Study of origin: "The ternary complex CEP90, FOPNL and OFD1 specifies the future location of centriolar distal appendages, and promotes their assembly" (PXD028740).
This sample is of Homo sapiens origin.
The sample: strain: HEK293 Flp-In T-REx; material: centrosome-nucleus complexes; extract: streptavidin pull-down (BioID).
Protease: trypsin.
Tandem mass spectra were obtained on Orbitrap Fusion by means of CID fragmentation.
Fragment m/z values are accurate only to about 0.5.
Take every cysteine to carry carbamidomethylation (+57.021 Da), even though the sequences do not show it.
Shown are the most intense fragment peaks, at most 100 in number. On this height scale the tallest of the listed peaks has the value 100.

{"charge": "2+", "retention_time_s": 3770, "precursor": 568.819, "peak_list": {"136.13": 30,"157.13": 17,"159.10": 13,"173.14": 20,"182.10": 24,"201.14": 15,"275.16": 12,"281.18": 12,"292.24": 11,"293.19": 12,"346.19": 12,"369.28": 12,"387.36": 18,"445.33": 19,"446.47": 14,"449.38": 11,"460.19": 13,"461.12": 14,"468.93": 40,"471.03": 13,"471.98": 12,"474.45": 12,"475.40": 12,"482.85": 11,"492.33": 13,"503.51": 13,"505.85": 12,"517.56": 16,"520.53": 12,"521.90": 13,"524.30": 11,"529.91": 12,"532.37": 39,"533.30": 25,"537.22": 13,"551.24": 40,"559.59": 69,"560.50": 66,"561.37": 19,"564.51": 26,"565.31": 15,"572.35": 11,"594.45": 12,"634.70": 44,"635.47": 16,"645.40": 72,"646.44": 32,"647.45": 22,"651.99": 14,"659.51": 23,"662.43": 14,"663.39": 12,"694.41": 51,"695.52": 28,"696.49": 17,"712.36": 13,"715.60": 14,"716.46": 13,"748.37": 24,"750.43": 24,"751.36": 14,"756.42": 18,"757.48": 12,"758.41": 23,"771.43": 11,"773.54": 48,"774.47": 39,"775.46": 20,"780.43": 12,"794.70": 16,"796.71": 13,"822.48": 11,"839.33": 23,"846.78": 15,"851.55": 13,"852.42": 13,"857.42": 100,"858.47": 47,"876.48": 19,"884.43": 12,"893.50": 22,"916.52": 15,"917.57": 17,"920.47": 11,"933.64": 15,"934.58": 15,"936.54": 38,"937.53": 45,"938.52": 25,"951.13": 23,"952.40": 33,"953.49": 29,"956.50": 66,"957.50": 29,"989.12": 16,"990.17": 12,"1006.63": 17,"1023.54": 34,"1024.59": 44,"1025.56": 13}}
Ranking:
1) LSYQLSGLQK 99%
Modified residues: none
Molecular formula: C51H85N13O16
Monoisotopic mass: 1135.6237 Da
Intensity explained: 23%
Bonds covered: 7 of 9
Source protein: Lamin-B2 (LMNB2, Q03252)
Location: 317-326
Organism: Homo sapiens
Residues whose order the peaks leave open: G7-L8, Q9-K10
Annotation:
  136.13 Imm-Y
  173.14 a2
  201.14 b2
  275.16 y2
  346.19 b3-H2O
  387.36 y7++
  445.33 y4
  468.93 y8++
  492.33 b4
  532.37 y5
  559.59 p-H2O++
  645.40 y6
  646.44 y6 iso1
  756.42 y7-NH3
  773.54 y7
  936.54 y8
  1023.54 y9